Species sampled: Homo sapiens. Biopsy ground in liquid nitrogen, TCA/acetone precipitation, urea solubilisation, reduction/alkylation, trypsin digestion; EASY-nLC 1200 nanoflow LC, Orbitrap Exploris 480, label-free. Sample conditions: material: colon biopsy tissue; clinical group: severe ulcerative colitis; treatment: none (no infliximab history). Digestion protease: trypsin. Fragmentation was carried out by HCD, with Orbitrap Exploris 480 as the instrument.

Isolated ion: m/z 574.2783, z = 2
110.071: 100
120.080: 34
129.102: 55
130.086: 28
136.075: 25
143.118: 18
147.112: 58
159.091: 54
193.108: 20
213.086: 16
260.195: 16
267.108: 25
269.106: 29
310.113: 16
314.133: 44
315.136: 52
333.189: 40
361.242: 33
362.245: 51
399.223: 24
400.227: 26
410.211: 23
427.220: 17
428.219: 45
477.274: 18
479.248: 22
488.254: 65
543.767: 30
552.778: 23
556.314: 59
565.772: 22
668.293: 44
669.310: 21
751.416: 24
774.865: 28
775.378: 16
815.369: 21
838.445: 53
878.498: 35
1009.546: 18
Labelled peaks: 110.071: immonium H; 120.080: immonium F; 129.102: y1-H2O; 130.086: y1-NH3; 147.112: y1; 159.091: immonium W; 310.113: b2; 333.189: y2; 479.248: y8-H2O(2+); 488.254: y8(2+); 565.772: precursor-NH3(2+); 668.293: b6; 751.416: y6; 815.369: b7; 838.445: y7
Sequence: [Carbamyl]-EHSSLAFWK (confidence 70%)
Measured neutral mass: 1146.542 Da